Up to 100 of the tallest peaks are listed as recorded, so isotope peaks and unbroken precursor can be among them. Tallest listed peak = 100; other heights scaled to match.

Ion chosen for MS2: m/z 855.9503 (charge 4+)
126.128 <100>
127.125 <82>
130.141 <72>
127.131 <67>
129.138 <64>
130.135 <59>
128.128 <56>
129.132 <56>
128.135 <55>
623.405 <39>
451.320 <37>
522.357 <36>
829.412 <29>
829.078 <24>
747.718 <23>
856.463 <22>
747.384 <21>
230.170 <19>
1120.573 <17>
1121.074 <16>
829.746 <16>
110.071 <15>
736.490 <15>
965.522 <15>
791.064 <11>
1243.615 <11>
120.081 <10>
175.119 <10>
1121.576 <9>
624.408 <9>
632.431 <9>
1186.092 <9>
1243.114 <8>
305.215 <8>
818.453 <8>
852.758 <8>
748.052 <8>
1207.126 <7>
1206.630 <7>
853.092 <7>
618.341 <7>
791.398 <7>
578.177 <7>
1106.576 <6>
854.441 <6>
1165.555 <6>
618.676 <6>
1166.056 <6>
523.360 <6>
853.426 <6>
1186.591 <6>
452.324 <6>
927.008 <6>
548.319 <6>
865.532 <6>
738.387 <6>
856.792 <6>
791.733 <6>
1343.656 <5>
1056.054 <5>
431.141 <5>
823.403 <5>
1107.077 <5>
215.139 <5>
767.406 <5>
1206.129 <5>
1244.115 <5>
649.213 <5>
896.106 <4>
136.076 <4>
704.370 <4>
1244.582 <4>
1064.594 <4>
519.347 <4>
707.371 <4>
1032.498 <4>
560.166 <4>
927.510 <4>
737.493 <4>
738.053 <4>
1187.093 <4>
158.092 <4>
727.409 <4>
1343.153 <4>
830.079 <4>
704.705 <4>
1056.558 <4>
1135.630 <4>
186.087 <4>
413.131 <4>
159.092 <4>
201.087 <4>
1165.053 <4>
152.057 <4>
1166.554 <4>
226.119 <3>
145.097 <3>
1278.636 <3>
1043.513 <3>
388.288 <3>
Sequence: [TMTpro]-VK[TMTpro]EMNERLEDEEEMNAELTAK[TMTpro]
Confidence: 0.99
Close rivals: none
Mods: a TMTpro tag on the N-terminus, a TMTpro tag on K2 and a TMTpro tag on K21; Chemical formula: C126[13C]21H245N31[15N]6O50S2; Calculated monoisotopic mass: 3419.7734 Da; Error: -0.4 ppm; Explained intensity: 80%; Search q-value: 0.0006; Precursor neutral mass: 3419.772 Da; Stretches of unproven order: V1-D10
Annotation: 126.128 tag reporter | 127.125 tag reporter | 127.131 tag reporter | 128.128 tag reporter | 128.135 tag reporter | 129.132 tag reporter | 129.138 tag reporter | 130.135 tag reporter | 130.141 tag reporter | 158.092 int. NA-CO | 186.087 int. NA | 201.087 int. AE | 215.139 int. LT | 305.215 cleaved tag | 451.320 y1+ | 452.324 y1+ iso1 | 522.357 y2+ | 523.360 y2+ iso1 | 618.341 b10+++ | 618.676 b10+++ iso1 | 623.405 y3+ | 624.408 y3+ iso1 | 704.370 b12+++ | 704.705 b12+++ iso1 | 736.490 y4+ | 737.493 y4+ iso1 | 747.384 b13+++ | 747.718 b13+++ iso1 | 748.052 b13+++ iso2 | 791.064 b14+++ | 791.398 b14+++ iso1 | 791.733 b14+++ iso2 | 829.078 b15+++ | 829.412 b15+++ iso1 | 829.746 b15+++ iso2 | 830.079 b15+++ iso3 | 852.758 b16+++ | 853.092 b16+++ iso1 | 853.426 b16+++ iso2 | 865.532 y5+ | 927.008 b10++ | 927.510 b10++ iso1 | 1056.054 b12++ | 1056.558 b12++ iso1 | 1120.573 b13++ | 1121.074 b13++ iso1 | 1121.576 b13++ iso2 | 1186.092 b14++ | 1186.591 b14++ iso1 | 1187.093 b14++ iso2 | 1243.114 b15++ | 1243.615 b15++ iso1 | 1244.115 b15++ iso2 | 1278.636 b16++ | 1343.153 b17++ | 1343.656 b17++ iso1

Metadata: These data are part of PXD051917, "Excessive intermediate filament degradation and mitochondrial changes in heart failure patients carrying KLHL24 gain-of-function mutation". Sample organism: Homo sapiens. Digestion was done with trypsin. These are HCD spectra acquired on Orbitrap Exploris 480.